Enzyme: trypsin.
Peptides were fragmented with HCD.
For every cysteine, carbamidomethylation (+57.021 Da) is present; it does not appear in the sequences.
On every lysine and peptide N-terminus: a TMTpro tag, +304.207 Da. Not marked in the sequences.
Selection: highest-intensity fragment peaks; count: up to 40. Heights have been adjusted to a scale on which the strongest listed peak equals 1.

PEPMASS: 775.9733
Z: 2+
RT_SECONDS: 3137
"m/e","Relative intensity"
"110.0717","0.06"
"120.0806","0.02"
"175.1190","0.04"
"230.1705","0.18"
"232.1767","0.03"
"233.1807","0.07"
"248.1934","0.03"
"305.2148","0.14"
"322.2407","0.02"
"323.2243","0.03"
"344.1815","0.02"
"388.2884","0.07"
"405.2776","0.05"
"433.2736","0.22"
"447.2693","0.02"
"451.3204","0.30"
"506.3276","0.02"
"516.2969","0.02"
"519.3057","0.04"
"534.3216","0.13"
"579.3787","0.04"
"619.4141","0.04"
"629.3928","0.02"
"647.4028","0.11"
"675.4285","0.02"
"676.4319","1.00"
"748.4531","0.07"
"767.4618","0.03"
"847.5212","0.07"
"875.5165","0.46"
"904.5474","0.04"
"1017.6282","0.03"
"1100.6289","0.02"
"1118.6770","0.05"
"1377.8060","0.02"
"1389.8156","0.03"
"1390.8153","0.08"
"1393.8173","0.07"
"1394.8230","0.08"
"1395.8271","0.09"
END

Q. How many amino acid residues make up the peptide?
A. 8 residues long.

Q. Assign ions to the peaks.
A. [(451.3204, "y(1)"), (579.3787, "y(2)"), (676.4319, "y(3)"), (904.5474, "y(5)"), (1017.6282, "y(6)"), (1118.6770, "y(7)"), (433.2736, "b(1)"), (534.3216, "b(2)"), (647.4028, "b(3)"), (875.5165, "b(5)"), (1100.6289, "b(7)"), (629.3928, "b(3)-18"), (405.2776, "a(1)"), (506.3276, "a(2)"), (619.4141, "a(3)"), (847.5212, "a(5)"), (767.4618, "p-17^2"), (344.1815, "int TLE"), (305.2148, "intact tag")]

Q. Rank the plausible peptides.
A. QTLEVPQK - 0.98

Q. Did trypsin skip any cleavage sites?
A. It has none.

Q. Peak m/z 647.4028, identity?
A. m/z 647.4028 is labelled b(3), which refers to the first 3 residues (QTL), charge 1+.

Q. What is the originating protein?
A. G patch domain-containing protein 1 (GPATCH1, Q9BRR8, Homo sapiens), residues 844 to 851.